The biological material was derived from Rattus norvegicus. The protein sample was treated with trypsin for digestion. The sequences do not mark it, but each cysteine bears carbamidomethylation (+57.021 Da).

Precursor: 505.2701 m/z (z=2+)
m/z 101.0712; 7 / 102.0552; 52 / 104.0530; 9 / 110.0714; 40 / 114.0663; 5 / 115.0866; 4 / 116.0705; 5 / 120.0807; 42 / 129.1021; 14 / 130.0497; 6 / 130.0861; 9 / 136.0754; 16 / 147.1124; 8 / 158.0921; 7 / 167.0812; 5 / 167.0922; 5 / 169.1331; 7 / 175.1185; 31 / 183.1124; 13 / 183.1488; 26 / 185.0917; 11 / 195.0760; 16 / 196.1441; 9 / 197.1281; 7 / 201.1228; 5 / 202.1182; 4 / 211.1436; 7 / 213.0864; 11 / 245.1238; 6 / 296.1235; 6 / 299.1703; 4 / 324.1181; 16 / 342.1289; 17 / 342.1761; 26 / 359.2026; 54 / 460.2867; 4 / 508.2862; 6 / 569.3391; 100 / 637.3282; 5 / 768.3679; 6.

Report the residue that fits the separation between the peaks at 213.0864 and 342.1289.
The spacing comes out at 129.0425. That corresponds to glutamate (E), residue mass 129.0426.

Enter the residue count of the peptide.
Residue count: 9.

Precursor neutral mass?
First m/z − 1.00728, then × 2: 1008.526 Da.

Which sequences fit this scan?
(-17.03)-QTEVPIPSR
Posterior probability: 99%

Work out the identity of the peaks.
101.07	Imm-Q
102.06	Imm-E
158.09	y1-NH3
169.13	internal-VP-CO
175.12	y1
183.15	internal-PI-CO
185.09	a2
195.08	b2-H2O
197.13	internal-VP
211.14	internal-PI
213.09	b2
245.12	y2-NH3
324.12	b3-H2O
342.13	b3
342.18	y3-NH3
359.20	y3
569.34	y5

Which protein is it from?
Meprin A subunit alpha (Mep1a, Q64230), residues 604 to 612.

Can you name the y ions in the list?
y1, y3 and y5.